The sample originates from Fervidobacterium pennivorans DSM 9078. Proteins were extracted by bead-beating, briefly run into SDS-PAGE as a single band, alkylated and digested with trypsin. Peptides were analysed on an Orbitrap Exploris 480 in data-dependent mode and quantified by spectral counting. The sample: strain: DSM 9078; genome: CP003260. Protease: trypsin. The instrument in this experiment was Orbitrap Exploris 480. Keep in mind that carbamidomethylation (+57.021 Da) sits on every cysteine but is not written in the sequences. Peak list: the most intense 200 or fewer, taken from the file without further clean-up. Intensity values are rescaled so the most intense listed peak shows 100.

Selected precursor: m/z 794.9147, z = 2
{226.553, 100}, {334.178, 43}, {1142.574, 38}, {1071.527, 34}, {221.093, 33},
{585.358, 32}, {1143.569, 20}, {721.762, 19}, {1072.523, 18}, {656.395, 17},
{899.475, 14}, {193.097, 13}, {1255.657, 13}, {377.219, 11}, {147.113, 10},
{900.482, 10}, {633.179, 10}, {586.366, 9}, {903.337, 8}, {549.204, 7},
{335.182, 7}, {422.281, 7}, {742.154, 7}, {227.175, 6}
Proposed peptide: GYILAGDGADAPELVK
Estimated confidence: very high
Elemental formula: C71H113N17O24; Error: +0.3 ppm; From protein: Amino acid/amide ABC transporter substrate-binding protein, HAAT family (Ferpe_1497, H9UDH3); Precursor neutral mass: 1587.815 Da; Residues the ladder does not order: G1-Y2, G6-D7, G8-D10, P12-V15
Fragment annotation:
m/z 147.113: y1
m/z 193.097: a2
m/z 221.093: b2
m/z 227.175: internal IL
m/z 334.178: b3
m/z 335.182: b3 13C
m/z 585.358: y5
m/z 586.366: y5 13C
m/z 656.395: y6
m/z 899.475: y9
m/z 900.482: y9 13C
m/z 1071.527: y11
m/z 1072.523: y11 13C
m/z 1142.574: y12
m/z 1143.569: y12 13C
m/z 1255.657: y13